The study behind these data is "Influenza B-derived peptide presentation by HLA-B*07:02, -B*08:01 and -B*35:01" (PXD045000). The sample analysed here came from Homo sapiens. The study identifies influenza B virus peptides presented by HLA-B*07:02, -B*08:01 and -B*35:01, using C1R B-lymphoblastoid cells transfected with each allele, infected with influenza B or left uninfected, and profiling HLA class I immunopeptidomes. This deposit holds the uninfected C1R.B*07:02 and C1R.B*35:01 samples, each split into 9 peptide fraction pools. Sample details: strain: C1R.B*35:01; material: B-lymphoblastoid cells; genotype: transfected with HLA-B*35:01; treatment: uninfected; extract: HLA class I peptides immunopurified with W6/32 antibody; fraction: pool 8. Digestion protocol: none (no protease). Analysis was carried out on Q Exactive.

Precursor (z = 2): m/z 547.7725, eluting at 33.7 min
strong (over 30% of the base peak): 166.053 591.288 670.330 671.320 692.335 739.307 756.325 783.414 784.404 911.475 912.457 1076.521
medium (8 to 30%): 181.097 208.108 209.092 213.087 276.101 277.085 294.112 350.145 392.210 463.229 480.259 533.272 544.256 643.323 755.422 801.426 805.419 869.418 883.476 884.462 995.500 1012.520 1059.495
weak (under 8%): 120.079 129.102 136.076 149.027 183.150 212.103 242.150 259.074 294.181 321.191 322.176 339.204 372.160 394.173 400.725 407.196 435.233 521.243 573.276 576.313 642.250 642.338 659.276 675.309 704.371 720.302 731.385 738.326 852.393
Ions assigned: y1 +M[+15.9949] at 166.053; y2 +Q at 294.112; y3 +L at 407.196; y4 +H at 544.256; y5 +D at 659.276; y7 +LP at 869.418; b3 +QPL at 339.204; b7 at 801.426; y2-H2O at 276.101; y2-NH3 at 277.085; y4-CH4SO at 480.259; y5-NH3 at 642.250; y6-CH4SO at 692.335; y6-H2O at 738.326; y6-NH3 at 739.307; y7-CH4SO at 805.419; y7-NH3 at 852.393; b2-H2O at 208.108; b2-NH3 at 209.092; b3-H2O at 321.191; b3-NH3 at 322.176; b5-H2O at 533.272; b6-H2O at 670.330; b6-NH3 at 671.320; b7-H2O at 783.414; b7-NH3 at 784.404; b7-H2O^2 at 392.210; b8-H2O at 911.475; b8-NH3 at 912.457; internal-PD at 213.087; internal-LQ at 242.150; internal-PDH at 350.145; internal-LPDH at 463.229; internal-PDHLQ at 591.288
Interpretation: QPLPDHLQM[+15.9949] (prob. 99%)
PTMs: oxidation on M9; Chemical formula: C47H75N13O15S; Error: +7.1 ppm; Matched intensity: 67%; Bonds covered: 7 of 8; Protein: SWI/SNF-related matrix-associated actin-dependent regulator of chromatin subfamily A member 4 (SMARCA4, P51532); Residues: 194-202; Neutral mass: 1093.530 Da